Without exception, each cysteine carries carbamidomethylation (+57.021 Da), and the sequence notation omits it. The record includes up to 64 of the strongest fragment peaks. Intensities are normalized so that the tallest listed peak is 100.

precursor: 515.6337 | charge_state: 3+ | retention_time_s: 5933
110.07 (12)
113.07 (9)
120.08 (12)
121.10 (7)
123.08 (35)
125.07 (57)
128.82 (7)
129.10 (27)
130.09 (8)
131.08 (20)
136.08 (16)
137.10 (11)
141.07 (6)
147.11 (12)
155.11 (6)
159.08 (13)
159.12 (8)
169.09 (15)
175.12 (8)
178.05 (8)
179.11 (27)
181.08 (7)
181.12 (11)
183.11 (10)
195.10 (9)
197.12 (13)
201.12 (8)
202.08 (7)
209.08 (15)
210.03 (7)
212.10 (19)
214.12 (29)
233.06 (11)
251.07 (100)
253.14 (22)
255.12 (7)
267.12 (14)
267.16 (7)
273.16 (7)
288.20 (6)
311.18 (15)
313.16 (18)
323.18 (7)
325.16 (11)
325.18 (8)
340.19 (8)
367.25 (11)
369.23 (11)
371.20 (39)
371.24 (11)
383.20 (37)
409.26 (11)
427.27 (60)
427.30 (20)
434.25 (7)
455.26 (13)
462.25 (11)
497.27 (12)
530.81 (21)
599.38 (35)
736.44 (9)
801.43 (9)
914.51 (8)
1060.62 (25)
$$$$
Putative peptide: ASGGVLPNIHPELLK
Chance of being right: 90%
PTMs: none; Molecular formula: C70H117N19O20; Precursor mass error: +4.6 ppm; Share of listed intensity explained: 18%; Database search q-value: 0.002; Cleavage: one end was not made by the enzyme; Order taken from the database: A1-S2, G3-L6, P7-I9, P11-L14
Ions assigned:
110.07,H immonium
129.10,y1-H2O
130.09,y1-NH3
131.08,a2
141.07,b2-H2O
147.11,y1
159.08,b2
530.81,y9^2
599.38,y5
736.44,y6
1060.62,y9

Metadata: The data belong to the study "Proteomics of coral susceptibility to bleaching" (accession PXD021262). Sample details: organism: Montipora capitata; material: coral tissue and skeletal matrix. Digestion enzyme: trypsin. Instrument used: Q Exactive. Fragmentation used: HCD.